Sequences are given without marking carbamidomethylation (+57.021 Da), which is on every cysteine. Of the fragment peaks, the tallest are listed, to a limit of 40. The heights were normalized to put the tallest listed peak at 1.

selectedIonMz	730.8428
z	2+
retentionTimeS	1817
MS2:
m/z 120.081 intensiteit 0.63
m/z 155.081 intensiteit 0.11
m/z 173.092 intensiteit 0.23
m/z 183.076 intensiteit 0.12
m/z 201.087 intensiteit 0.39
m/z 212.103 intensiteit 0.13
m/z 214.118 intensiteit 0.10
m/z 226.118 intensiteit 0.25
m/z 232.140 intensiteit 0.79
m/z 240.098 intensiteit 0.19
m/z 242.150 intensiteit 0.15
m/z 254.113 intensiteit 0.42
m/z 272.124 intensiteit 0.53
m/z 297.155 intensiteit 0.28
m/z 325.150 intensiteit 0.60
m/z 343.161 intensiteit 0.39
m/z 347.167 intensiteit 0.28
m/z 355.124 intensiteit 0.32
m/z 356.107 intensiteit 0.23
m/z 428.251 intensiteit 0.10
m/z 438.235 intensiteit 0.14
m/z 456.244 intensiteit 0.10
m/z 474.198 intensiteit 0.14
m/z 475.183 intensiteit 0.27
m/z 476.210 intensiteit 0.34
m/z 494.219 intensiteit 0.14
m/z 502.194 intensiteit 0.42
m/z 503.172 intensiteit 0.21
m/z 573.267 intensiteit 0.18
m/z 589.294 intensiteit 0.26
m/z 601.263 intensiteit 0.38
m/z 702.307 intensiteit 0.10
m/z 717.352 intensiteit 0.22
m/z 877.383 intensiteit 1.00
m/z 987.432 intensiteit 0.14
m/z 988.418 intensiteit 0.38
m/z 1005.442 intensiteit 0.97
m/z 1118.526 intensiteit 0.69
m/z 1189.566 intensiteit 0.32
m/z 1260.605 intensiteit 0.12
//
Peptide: EAAALQCQLEDGR (99%)
Mods: only the fixed ones | Molecular formula: C58H97N19O23S | Calculated mass: 1459.6725 Da | Error: -1.0 ppm | Explained intensity: 70% | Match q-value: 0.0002 | Protein: Filensin (BFSP1, Q06002) | Position in protein: 216-228 | Observed mass: 1459.671 Da
Explained peaks: 232.140 y2; 347.167 y3; 476.210 y4; 589.294 y5; 717.352 y6; 877.383 y7; 1005.442 y8; 1118.526 y9; 1189.566 y10; 1260.605 y11; 201.087 b2; 272.124 b3; 343.161 b4; 456.244 b5; 987.432 y8-H2O; 988.418 y8-NH3; 494.219 y8-H2O 2+; 183.076 b2-H2O; 254.113 b3-H2O; 325.150 b4-H2O; 438.235 b5-H2O; 173.092 a2; 428.251 a5; 214.118 AAA internal; 242.150 LQ internal

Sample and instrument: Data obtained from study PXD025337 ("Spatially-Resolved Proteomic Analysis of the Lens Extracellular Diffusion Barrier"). organism=Bos taurus. Experimental condition: material: lens cortex (laser capture microdissected). Digestion of the proteins employed trypsin. Fragmentation: HCD; instrument: Q Exactive Plus.